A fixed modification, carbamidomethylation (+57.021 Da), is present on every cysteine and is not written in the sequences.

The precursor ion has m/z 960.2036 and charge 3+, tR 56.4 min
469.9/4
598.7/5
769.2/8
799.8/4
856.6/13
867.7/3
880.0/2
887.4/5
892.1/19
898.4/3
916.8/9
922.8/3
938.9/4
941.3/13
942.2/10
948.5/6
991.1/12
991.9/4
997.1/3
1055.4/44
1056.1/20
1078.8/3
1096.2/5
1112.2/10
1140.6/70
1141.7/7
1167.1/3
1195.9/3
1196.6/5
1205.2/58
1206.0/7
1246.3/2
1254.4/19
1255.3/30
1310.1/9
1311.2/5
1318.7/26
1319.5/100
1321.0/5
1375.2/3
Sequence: IQEVEGIEVVAINDLTDAKM(+15.99)LAHLLK (90%)
Molecular formula: C127H216N32O41S
Precursor mass error: +12.8 ppm
Explained intensity: 64%
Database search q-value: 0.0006
Source protein: Glyceraldehyde-3-phosphate dehydrogenase (C8U37_105161, A0A2T5IN64)
Location: 21-46
What each peak is:
799.8: y14^2
856.6: y15^2
880.0: y24^3
892.1: y16^2
898.4: b8
922.8: y25^3
941.3: y17^2
991.1: y18^2
1055.4: y19^2
1112.2: y20^2
1140.6: y21^2
1205.2: y22^2
1310.1: b24^2
1319.5: y24^2

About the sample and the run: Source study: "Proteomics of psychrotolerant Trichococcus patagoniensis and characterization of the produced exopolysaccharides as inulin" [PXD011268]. This sample is of Trichococcus patagoniensis origin. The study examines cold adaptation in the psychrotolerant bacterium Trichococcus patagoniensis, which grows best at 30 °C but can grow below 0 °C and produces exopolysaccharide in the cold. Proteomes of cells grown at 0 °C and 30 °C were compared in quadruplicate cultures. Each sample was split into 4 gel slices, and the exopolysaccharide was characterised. Conditions of this sample: strain: DSM 18806T; material: cells; treatment: growth at 0 °C; extract: French press lysate, in-gel tryptic digest; fraction: gel slice c. Protein cleavage by trypsin. The peptide ions were fragmented by CID; the mass spectrometer was LTQ Orbitrap. Expect fragment mass errors of up to 0.5 m/z.